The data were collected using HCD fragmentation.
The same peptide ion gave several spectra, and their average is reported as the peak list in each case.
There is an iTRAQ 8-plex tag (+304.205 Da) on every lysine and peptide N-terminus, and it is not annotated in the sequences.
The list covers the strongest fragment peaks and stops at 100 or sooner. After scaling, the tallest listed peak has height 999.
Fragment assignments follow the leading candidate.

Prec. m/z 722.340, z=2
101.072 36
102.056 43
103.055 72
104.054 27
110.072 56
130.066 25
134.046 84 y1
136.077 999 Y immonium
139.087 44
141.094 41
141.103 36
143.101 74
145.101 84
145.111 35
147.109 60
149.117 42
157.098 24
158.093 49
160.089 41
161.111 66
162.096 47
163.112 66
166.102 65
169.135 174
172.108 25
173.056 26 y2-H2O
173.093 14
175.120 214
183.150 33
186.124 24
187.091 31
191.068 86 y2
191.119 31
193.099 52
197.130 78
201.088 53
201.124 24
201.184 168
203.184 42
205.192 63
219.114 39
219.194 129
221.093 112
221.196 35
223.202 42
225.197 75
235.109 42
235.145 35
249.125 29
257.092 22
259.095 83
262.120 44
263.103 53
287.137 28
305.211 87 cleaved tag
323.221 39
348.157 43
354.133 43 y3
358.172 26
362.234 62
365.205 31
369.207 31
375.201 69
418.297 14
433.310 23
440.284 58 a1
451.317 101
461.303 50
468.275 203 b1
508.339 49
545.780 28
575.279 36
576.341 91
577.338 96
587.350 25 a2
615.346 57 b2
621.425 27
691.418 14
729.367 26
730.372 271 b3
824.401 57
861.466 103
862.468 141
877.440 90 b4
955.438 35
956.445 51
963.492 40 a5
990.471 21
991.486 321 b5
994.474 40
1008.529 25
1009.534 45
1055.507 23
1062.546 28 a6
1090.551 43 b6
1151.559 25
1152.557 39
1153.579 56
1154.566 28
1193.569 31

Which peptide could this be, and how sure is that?
- YFDFNVYGD	almost certain, 99%

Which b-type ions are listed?
b1, b2, b3, b4, b5 and b6.

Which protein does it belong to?
Lysine/arginine/ornithine-binding periplasmic protein (argT, P09551), residues 252 to 260.

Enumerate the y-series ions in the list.
y1, y2 and y3.

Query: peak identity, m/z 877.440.
At m/z 877.440: b4, corresponding to the first 4 residues (YFDF), charge 1+.